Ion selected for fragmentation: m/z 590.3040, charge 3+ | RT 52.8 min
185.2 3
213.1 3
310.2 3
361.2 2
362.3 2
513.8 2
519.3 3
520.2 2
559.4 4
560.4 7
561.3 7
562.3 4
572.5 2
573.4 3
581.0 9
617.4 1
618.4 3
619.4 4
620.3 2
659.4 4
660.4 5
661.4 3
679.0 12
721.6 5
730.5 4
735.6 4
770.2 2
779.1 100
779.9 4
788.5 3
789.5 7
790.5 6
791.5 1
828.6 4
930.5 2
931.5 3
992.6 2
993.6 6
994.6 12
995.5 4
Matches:
#1 LVSLGEISENKSSDYK: 0.90
Mods: none
Calculated mass: 1767.8891 Da
Precursor error: +0.6 ppm
Bond coverage: 5 of 15
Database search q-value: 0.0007
Protein match: Heat shock protein 90 (Heat shock protein HtpG)(High temperature protein G) (htpG, Q18D10)
Species: Clostridioides difficile
Measured neutral mass: 1767.890 Da
Fragment annotation: a2 185.2 | y2 310.2 | y5-H2O or b6-H2O 581.0 | y12^2 679.0 | b14^2 730.5 | y13^2 735.6 | y14^2 779.1 | y15^2 828.6

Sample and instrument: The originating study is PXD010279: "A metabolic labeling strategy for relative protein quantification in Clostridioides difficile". Material from Clostridioides difficile 630 was analysed. Sample conditions: strain: 630Δerm; material: cells; extract: cytosolic protein fraction; medium: brain heart infusion (BHI) complex medium; time: late exponential phase; internal standard: 15N-labelled cells grown on 15N-CDCM. Proteins were cut into peptides with trypsin. Spectra from LTQ Orbitrap Velos, fragmentation method CID. Low-resolution MS/MS; allow 0.5 m/z on fragment masses.